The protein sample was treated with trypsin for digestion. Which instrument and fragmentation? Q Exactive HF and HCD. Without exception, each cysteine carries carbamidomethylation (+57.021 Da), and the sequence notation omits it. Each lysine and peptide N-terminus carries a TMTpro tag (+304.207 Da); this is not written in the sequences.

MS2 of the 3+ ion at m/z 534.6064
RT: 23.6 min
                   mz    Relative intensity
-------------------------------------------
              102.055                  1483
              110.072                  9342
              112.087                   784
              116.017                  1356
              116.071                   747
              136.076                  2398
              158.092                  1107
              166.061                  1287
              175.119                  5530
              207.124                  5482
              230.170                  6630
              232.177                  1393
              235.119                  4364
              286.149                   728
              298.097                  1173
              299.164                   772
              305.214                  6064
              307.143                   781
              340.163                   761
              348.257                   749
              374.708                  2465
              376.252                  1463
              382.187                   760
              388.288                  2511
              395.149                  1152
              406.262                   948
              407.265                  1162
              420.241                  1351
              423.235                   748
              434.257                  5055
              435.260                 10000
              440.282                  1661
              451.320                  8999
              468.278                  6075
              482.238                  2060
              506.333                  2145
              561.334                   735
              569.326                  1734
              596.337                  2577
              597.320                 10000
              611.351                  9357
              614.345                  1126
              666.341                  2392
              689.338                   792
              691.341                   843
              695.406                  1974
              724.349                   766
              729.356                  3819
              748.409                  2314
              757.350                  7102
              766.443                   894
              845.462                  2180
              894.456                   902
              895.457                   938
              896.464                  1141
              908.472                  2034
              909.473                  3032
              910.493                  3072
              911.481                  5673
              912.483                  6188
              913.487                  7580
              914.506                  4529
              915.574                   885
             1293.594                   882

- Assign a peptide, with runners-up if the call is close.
  #1 YECPHCK	confident

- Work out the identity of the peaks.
  597.320 is b2 | 611.351 is y2 | 110.072 is Imm-H | 451.320 is y1 | 757.350 is b3 | 468.278 is b1 | 305.214 is cleaved tag | 729.356 is a3 | 374.708 is y3^2 | 136.076 is Imm-Y | 748.409 is y3 | 845.462 is y4 | 569.326 is a2 | 440.282 is a1 | 102.055 is Imm-E | 395.149 is CPH internal | 423.235 is y4^2